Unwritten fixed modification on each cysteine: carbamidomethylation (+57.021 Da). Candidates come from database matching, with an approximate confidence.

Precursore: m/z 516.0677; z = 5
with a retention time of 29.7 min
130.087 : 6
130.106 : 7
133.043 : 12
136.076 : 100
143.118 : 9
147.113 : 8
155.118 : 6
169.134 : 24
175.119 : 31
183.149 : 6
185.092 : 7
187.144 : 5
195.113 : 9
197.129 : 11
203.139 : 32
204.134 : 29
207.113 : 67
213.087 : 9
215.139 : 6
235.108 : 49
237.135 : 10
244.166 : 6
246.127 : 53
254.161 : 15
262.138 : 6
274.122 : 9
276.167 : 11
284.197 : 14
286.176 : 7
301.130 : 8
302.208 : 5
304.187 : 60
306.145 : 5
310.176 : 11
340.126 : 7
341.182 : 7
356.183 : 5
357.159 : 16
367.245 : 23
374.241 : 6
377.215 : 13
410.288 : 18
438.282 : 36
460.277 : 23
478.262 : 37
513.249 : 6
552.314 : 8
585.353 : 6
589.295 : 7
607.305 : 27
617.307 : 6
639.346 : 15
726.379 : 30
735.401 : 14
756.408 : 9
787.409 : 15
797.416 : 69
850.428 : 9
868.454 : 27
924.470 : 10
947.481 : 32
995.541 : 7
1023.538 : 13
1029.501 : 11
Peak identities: {"y1 +R": 175.119, "y2 +T": 276.167, "y3 +T": 377.215, "y4 +T": 478.262, "y5 +E": 607.305, "y6 +K": 735.401, "y7 +D": 850.428, "y8 +P": 947.481, "b2 +RP": 254.161, "b3 +I": 367.245, "b4 +A": 438.282, "b5 +F": 585.353, "b7 +SD": 787.409, "b8 +H": 924.470, "b9 +V": 1023.538, "y5-H2O": 589.295, "b2-NH3": 237.135, "a4": 410.288, "a9": 995.541, "int AFS": 306.145, "int SDH": 340.126, "int PDK": 341.182, "int PVC": 357.159, "immonium C(cam)": 133.043}
Rank 1: RPIAFSDHVHPVCLPDKETTTR (confidence 99%)
PTMs: only the fixed ones
Calculated mass: 2575.2965 Da
Cleavages seen: 15 of 21
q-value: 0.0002
Protein: Prothrombin (F2, F7BFJ1)
Taxon: Equus caballus
Neutral mass: 2575.302 Da
Order taken from the database: R1-P2, S6-D7, H10-L14

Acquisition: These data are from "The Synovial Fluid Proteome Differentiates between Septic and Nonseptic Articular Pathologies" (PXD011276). The sample analysed here came from Equus caballus. Experimental condition: material: synovial fluid; health: osteochondrosis; extract: ProteoMiner low-abundance protein enrichment, on-bead tryptic digest. Enzymatic digestion was performed using trypsin. Spectrometer: Q Exactive.